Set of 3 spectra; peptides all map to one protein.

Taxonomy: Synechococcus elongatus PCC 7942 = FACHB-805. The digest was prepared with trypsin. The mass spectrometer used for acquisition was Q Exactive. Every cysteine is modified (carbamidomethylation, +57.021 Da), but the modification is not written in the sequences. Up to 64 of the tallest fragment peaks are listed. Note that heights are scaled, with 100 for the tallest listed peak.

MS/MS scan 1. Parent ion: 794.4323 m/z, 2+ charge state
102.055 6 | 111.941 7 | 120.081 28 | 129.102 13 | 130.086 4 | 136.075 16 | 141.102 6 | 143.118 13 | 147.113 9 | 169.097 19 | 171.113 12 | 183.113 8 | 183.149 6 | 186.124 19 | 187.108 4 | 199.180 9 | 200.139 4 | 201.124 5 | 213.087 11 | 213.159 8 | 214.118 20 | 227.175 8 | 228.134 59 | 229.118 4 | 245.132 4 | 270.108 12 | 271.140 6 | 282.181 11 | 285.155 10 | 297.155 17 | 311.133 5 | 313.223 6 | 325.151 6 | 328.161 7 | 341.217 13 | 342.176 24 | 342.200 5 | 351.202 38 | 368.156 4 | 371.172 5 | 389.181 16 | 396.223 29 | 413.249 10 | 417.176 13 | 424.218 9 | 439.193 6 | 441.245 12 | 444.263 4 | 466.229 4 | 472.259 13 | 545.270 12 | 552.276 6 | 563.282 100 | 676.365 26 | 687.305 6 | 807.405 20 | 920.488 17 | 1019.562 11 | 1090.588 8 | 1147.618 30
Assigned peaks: 147.113 is y1 +K | 351.202 is y3 +GF | 466.229 is y4 +D | 563.282 is y5 +P | 676.365 is y6 +L | 807.405 is y7 +M | 920.488 is y8 +L | 1019.562 is y9 +V | 1090.588 is y10 +A | 1147.618 is y11 +G | 228.134 is b3 +GGL | 342.176 is b4 +N | 441.245 is b5 +V | 129.102 is y1-H2O | 130.086 is y1-NH3 | 545.270 is y5-H2O | 325.151 is b4-NH3 | 424.218 is b5-NH3 | 552.276 is b7-NH3 | 200.139 is a3 | 413.249 is a5 | 143.118 is int(GL-CO) | 171.113 is int(GL) | 186.124 is int(NV-CO) | 213.087 is int(PD) | 213.159 is int(VL) | 214.118 is int(NV) | 245.132 is int(LM) | 270.108 is int(PDG) | 271.140 is int(NVG) | 285.155 is int(GLN) | 341.217 is int(GAVL) | 417.176 is int(PDGF) | 120.081 is F immonium
Match: GGLNVGAVLMLPDGFK
Probability correct: 0.99

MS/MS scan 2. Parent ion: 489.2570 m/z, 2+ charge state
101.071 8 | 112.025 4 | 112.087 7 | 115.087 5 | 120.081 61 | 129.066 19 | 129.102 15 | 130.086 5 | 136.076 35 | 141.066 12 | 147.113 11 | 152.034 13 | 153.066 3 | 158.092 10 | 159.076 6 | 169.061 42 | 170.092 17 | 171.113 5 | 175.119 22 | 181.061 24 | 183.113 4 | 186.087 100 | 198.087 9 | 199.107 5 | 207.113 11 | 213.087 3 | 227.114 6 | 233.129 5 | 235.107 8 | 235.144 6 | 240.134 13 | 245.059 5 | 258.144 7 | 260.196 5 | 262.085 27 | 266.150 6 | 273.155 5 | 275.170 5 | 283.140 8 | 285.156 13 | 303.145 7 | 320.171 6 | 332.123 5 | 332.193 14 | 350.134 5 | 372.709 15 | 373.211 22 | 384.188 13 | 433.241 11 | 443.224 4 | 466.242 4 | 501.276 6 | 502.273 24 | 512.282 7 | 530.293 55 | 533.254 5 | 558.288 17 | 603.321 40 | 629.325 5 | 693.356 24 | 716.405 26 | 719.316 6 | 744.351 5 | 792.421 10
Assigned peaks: 147.113 is y1 +K | 275.170 is y2 +Q | 332.193 is y3 +G | 433.241 is y4 +T | 530.293 is y5 +P | 693.356 is y6 +Y | 792.421 is y7 +V | 186.087 is b2 +GQ | 285.156 is b3 +V | 129.102 is y1-H2O | 130.086 is y1-NH3 | 258.144 is y2-NH3 | 512.282 is y5-H2O | 169.061 is b2-NH3 | 158.092 is a2 | 384.188 is int(PTGQ) | 101.071 is Q immonium | 136.076 is Y immonium
Match: GQVYPTGQK
Probability correct: 0.99

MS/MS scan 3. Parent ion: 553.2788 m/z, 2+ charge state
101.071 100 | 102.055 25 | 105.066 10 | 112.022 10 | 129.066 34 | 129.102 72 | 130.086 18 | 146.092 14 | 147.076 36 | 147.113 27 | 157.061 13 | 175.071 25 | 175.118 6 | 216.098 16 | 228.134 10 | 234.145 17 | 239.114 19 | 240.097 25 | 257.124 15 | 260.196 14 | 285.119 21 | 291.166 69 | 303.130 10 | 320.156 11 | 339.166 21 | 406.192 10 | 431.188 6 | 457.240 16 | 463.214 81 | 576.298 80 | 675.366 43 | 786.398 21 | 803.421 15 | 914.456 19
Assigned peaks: 147.113 is y1 +K | 234.145 is y2 +S | 291.166 is y3 +G | 406.192 is y4 +D | 463.214 is y5 +G | 576.298 is y6 +L | 675.366 is y7 +V | 803.421 is y8 +Q | 175.071 is b2 +SS | 303.130 is b3 +Q | 431.188 is b4 +Q | 129.102 is y1-H2O | 130.086 is y1-NH3 | 786.398 is y8-NH3 | 914.456 is y9-NH3 | 457.240 is y9-H2O++ | 157.061 is b2-H2O | 285.119 is b3-H2O | 147.076 is a2 | 216.098 is int(SQ) | 228.134 is int(QV) | 257.124 is int(QQ) | 101.071 is Q immonium
Match: SSQQVLGDGSK
Probability correct: 0.99

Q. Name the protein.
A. Cytochrome f (petA, Q31NV8).

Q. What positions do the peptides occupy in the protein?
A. SSQQVLGDGSK (97-107), GGLNVGAVLMLPDGFK (108-123), GQVYPTGQK (198-206).

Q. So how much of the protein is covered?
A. Out of 324 residues, 36; that is 11%.